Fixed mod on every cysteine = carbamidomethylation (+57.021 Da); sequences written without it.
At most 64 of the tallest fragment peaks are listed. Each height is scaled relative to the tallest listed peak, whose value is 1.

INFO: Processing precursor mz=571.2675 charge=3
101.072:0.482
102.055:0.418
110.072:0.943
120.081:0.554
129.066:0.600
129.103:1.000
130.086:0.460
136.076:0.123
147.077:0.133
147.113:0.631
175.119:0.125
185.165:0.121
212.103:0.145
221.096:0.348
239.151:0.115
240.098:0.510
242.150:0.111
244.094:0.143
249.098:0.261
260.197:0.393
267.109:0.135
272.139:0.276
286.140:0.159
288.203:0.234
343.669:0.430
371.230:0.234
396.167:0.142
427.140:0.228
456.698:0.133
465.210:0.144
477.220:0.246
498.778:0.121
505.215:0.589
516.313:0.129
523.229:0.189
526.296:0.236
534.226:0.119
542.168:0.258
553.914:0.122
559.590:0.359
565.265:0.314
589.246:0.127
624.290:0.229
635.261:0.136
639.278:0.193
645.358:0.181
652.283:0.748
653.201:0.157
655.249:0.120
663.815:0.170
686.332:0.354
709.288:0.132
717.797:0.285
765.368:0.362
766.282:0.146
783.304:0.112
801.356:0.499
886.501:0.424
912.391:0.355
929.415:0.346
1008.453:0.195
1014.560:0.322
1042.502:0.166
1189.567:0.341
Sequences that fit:
#1 EQQHFLQDCHELK [near certain, 99%]
Mass error: +1.3 ppm | Matched intensity: 68% | Bond coverage: 9 of 12 | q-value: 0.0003 | From protein: Spectrin beta chain, non-erythrocytic 2 (SPTBN2, O15020) | Location: 1279-1291 | Measured neutral mass: 1710.781 Da | Order not shown by the fragments: E1-Q3, H10-E11
Ion assignments: y(1)-H2O+ at 129.103 | immonium H at 110.072 | b(5)-H2O+ at 652.283 | y(1)+ at 147.113 | b(4)-H2O+ at 505.215 | immonium F at 120.081 | b(2)-H2O+ at 240.098 | y(6)+ at 801.356 | immonium Q at 101.072 | y(1)-NH3+ at 130.086 | y(5)++ at 343.669 | a(1)+ at 102.055 | y(2)+ at 260.197 | b(6)-H2O+ at 765.368 | y(7)-NH3+ at 912.391 | y(5)+ at 686.332 | y(7)+ at 929.415 | y(9)+ at 1189.567 | p-H2O+++ at 565.265 | b(11)-H2O++ at 717.797 | int HE-H2O at 249.098 | int DCHE at 542.168 | y(4)+ at 526.296 | y(3)-H2O+ at 371.230 | int CHE at 427.140 | b(8)-H2O+ at 1008.453 | b(4)+ at 523.229 | y(10)++ at 663.815 | y(8)+ at 1042.502 | y(7)++ at 465.210 | int QD at 244.094 | int HE at 267.109 | y(7)-NH3++ at 456.698 | int LQ at 242.150
Another precursor seems to contribute: KQQLEVELR, charge 2, m/z 571.83; its peaks: y(1)+ at 175.119 | y(2)+ at 288.203 | y(4)+ at 516.313 | y(5)+ at 645.358 | y(7)+ at 886.501 | y(8)+ at 1014.560

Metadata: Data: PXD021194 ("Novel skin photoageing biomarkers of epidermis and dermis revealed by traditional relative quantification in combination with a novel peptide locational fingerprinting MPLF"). The sample comes from Homo sapiens. Conditions of this sample: material: skin epidermis. Digestion was done with trypsin. These are HCD spectra acquired on Q Exactive.